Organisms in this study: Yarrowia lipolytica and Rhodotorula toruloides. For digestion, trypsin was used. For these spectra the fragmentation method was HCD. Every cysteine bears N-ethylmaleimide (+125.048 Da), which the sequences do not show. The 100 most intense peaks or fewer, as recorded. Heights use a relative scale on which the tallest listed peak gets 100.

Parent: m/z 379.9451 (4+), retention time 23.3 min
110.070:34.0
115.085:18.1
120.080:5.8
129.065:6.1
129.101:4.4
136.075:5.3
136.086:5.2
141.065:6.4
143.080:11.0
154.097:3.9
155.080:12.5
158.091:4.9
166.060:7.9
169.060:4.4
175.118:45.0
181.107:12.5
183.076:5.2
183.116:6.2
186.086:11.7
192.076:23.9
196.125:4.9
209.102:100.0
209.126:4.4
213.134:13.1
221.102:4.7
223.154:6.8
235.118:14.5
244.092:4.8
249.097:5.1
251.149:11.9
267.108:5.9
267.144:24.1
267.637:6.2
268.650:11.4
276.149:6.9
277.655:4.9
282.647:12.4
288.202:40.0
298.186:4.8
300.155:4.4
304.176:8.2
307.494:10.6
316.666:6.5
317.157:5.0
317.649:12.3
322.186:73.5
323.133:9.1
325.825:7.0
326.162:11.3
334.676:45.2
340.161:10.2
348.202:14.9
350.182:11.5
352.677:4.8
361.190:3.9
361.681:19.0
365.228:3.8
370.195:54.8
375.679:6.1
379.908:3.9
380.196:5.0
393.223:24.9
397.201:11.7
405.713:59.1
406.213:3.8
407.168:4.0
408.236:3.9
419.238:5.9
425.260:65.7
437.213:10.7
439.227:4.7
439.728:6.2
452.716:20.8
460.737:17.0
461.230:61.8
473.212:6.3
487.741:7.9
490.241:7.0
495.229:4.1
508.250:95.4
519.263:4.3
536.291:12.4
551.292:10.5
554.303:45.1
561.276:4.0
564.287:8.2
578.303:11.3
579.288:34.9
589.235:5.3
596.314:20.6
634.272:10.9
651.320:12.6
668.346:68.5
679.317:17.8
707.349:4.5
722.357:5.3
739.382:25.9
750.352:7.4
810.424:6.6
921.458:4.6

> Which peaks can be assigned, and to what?
* 110.070 = H immonium
* 115.085 = int(AA-CO)
* 143.080 = int(AA)
* 158.091 = y1-NH3
* 175.118 = y1
* 181.107 = a2
* 186.086 = int(AN)
* 209.102 = b2
* 213.134 = y3++
* 223.154 = int(HL-CO)
* 244.092 = int(NE)
* 249.097 = int(EH-H2O)
* 251.149 = int(HL)
* 267.108 = int(EH)
* 268.650 = y4-H2O++
* 277.655 = y4++
* 288.202 = y2
* 300.155 = int(LAD)
* 304.176 = b3-H2O
* 322.186 = b3
* 326.162 = y5-NH3++
* 334.676 = y5++
* 361.190 = y6-H2O++
* 361.681 = y6-NH3++
* 365.228 = a4
* 370.195 = y6++
* 393.223 = b4
* 397.201 = y7-NH3++
* 405.713 = y7++
* 406.213 = y7++ isotope
* 408.236 = y3-NH3
* 425.260 = y3
* 437.213 = int(HLAD)
* 460.737 = y8-H2O++
* 461.230 = y8-NH3++
* 490.241 = b5-H2O
* 508.250 = b5
* 536.291 = y4-H2O
* 551.292 = a6
* 554.303 = y4
* 561.276 = b6-H2O
* 579.288 = b6
* 651.320 = y5-NH3
* 668.346 = y5
* 707.349 = b7
* 722.357 = y6-NH3
* 739.382 = y6
* 810.424 = y7
* 921.458 = y8-NH3

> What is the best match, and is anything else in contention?
AHLADAQAANEHLR 0.99